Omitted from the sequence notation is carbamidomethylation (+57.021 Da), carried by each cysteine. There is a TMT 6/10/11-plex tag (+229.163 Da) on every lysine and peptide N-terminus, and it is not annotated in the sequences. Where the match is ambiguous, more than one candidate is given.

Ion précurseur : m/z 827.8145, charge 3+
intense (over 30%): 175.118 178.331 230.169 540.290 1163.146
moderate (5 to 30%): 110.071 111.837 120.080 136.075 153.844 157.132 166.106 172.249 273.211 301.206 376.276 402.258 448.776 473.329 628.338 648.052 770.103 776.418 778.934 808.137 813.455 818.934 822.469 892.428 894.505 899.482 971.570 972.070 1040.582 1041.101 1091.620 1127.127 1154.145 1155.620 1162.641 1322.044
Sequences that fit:
  ATPEEKLKLEDFFAR, 0.90
Precursor error: -1.2 ppm
Explained intensity: 35%
Bonds covered: 5 of 14
From protein: Glucose-6-phosphate 1-dehydrogenase (G6PD, P11413)
Protein positions: 90-104
Organism: Homo sapiens
Residues whose order the peaks leave open: P3-E4, E5-D11, F12-A14
Fragment annotation: 120.080: F immonium, 175.118: y1, 230.169: tag ion, 273.211: a1, 301.206: b1, 402.258: b2, 540.290: y4, 628.338: b4, 971.570: b11 2+, 972.070: b11 2+ isotope, 1040.582: y13 2+, 1154.145: b14 2+

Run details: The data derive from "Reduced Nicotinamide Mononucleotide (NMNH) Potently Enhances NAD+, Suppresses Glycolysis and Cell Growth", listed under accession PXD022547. Organism(s): Homo sapiens. Proteins extracted in 8 M urea, reduced, alkylated, trypsin digested 14 h, TMT sixplex labelled, pooled, desalted, HPLC fractionated; nano-LC-MS/MS on Orbitrap Fusion Lumos in data-dependent acquisition. Sample conditions: material: cultured cells. Digestion was done with trypsin. The peptide ions were fragmented by HCD; the mass spectrometer was Orbitrap Fusion Lumos.